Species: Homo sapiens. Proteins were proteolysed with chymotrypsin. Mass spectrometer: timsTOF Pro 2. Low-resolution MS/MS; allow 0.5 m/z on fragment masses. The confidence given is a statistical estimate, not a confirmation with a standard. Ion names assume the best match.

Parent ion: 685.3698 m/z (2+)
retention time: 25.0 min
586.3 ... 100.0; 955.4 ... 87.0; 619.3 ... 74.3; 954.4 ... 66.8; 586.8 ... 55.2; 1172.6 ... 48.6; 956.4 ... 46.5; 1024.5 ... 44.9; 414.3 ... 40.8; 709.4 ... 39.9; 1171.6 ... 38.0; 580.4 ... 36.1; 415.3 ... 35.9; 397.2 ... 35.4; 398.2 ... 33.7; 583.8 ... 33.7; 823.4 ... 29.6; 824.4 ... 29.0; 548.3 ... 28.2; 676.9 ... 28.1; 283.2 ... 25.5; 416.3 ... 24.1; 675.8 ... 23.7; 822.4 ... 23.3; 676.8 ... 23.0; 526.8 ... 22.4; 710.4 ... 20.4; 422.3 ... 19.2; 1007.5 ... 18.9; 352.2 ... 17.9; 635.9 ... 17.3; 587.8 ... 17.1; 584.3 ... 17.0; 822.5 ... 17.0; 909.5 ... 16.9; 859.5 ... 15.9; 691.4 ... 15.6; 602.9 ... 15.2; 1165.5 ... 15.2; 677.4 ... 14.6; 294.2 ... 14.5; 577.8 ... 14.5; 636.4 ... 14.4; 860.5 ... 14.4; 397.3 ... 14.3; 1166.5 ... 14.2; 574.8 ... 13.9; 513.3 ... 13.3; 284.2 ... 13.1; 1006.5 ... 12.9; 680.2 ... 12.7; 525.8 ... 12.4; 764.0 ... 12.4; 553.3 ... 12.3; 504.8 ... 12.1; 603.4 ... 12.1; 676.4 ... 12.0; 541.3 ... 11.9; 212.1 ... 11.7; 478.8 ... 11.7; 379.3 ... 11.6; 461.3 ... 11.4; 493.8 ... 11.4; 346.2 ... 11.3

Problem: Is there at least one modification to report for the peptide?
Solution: No modification to report.

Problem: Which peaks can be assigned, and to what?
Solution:
ion	m/z
y2	294.2
b3	346.2
y3	422.3
b4	461.3
b5	548.3
y5	580.4
y10 2+	586.3
y11 2+	635.9
precursor-H2O 2+	676.4
y6-H2O	691.4
y6	709.4
y6 isotope	710.4
y7	822.4
b8-H2O	859.5
y8	909.5
y9-H2O	1006.5
y9-NH3	1007.5
y9	1024.5
y10	1171.6

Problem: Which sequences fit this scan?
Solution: VVFDSIESAKKF
Confidence: 0.99

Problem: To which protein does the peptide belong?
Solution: Lupus La protein (SSB, P05455), residues 156 to 167.

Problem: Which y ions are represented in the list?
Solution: y2, y3, y5, y6, y7, y8, y9, y10 and y11.

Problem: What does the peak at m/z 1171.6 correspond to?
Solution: m/z 1171.6, ion y10, the last 10 residues (FDSIESAKKF), charge 1+.